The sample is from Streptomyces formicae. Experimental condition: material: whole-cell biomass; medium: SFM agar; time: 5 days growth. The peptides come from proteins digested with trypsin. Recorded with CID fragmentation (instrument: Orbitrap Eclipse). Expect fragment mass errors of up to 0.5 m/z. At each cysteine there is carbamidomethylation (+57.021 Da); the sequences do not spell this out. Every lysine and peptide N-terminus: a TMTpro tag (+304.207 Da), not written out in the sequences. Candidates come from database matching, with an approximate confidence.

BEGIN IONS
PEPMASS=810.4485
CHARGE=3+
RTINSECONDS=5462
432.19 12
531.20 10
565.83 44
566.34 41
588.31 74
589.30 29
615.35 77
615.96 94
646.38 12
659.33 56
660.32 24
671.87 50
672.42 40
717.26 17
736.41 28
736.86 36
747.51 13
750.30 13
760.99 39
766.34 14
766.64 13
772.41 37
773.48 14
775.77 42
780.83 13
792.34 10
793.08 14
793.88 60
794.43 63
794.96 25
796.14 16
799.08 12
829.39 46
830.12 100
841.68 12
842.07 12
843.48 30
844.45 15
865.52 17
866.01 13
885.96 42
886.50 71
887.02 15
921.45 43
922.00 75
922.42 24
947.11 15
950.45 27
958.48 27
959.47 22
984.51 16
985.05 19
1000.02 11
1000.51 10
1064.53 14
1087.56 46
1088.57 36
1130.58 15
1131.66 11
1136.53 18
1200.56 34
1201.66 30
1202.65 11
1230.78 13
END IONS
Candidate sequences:
1) RVTPTEAAVIEDALAGVEAGR (firm)
Modified residues: only the fixed ones; Error: -0.4 ppm; Intensity explained: 51%; Cleavages seen: 12 of 20; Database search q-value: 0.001; Peptide ends: one end was not made by the enzyme
Fragment annotation: 615.35 b(9)++ | 922.00 b(15)++ | 588.31 y(6) | 794.43 b(12)++ | 659.33 y(7) | 671.87 b(10)++ | 829.39 b(13)++ | 1087.56 y(11) | 565.83 b(8)++ | 885.96 b(14)++ | 772.41 y(8) | 1088.57 y(11) isotope | 736.86 b(11)++ | 1200.56 y(12) | 1201.66 y(12) isotope | 843.48 y(9) | 589.30 y(6) isotope | 958.48 y(10) | 660.32 y(7) isotope | 985.05 y(20)++ | 844.45 y(9) isotope | 1130.58 b(8) | 1064.53 b(18)++ | 773.48 y(8) isotope | 432.19 y(4) | 1131.66 b(8) isotope | 1000.02 b(17)++ | 531.20 y(5)